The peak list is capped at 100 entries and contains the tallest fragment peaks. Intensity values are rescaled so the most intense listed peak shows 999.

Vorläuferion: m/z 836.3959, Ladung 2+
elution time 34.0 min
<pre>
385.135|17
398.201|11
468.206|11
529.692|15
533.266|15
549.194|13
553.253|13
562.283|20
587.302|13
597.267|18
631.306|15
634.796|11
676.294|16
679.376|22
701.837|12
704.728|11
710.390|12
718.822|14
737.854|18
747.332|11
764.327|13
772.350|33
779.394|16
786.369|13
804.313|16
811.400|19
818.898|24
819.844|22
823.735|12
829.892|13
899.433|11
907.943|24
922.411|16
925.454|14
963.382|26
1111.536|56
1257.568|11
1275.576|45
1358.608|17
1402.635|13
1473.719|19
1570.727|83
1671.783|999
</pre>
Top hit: TPAQYDASELKASM(diox)K
Confidence: long shot
Neutral mass: 1670.777 Da
Annotated peaks:
b4+: 398.201
y4+: 468.206
b6+: 676.294
y12++: 701.837
b7+: 747.332
y8+: 925.454
b9+: 963.382
y10+: 1111.536
y11-NH3+: 1257.568
y12+: 1402.635
y14+: 1570.727
precursor+: 1671.783

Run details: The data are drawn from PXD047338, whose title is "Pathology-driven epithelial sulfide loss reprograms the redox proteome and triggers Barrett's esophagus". The sample was sourced from Homo sapiens. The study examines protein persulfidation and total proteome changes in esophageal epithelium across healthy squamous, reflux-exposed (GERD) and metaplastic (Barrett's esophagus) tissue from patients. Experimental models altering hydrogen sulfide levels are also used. Sample conditions: material: esophageal biopsy. For digestion, trypsin was used. These spectra were measured on timsTOF Pro 2.